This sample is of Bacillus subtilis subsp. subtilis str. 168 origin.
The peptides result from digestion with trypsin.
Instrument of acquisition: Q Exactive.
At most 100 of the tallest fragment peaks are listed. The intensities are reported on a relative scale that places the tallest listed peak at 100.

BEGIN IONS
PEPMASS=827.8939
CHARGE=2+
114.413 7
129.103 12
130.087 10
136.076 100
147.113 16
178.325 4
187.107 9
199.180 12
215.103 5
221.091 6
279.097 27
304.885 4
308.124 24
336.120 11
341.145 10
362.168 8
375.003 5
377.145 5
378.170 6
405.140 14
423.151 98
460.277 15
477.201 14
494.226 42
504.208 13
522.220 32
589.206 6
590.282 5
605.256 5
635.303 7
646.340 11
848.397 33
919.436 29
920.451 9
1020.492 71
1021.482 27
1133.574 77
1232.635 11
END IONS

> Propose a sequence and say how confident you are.
SGYDVITASDGEEALK
Reliability: very strong
Runners-up: none

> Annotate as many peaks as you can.
y1-H2O: 129.10
y1-NH3: 130.09
imm Y: 136.08
y1: 147.11
internal DV-CO: 187.11
internal DV: 215.10
internal GY: 221.09
internal YD: 279.10
b3: 308.12
internal GYD: 336.12
b4-H2O: 405.14
b4: 423.15
y4: 460.28
a5: 494.23
b5-H2O: 504.21
b5: 522.22
b6: 635.30
y6: 646.34
y8: 848.40
y9: 919.44
y10: 1020.49
y11: 1133.57
y12: 1232.64

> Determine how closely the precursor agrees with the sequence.
Calculated m/z 827.8940 implies an error of -0.1 ppm.

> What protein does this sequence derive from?
Alkaline phosphatase synthesis transcriptional regulatory protein PhoP (phoP, P13792), residues 25 to 40.

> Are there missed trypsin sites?
No site was missed.